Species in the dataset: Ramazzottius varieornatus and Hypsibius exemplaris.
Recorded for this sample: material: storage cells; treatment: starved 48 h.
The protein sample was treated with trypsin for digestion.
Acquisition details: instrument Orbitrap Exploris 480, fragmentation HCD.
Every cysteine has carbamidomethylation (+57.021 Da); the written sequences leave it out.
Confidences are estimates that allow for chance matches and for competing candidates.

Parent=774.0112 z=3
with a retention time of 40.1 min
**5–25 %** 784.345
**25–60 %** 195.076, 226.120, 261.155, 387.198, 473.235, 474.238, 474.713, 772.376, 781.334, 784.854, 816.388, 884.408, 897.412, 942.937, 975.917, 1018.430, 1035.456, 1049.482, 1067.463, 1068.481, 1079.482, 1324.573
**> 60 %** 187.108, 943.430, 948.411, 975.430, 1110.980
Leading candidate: VSGQSTEAHVQM[Oxidation]TPEM[Oxidation]EAEAR
Confidence in the match: tentative
Neutral mass: 2319.012 Da
Peak assignments: b2+ at 187.108, b3-H2O+ at 226.120, y8++ at 474.713, y8-CH4SO+ at 884.408, b9+ at 897.412, y8+ at 948.411, y19++ at 1067.463, y20++ at 1110.980, y11+ at 1324.573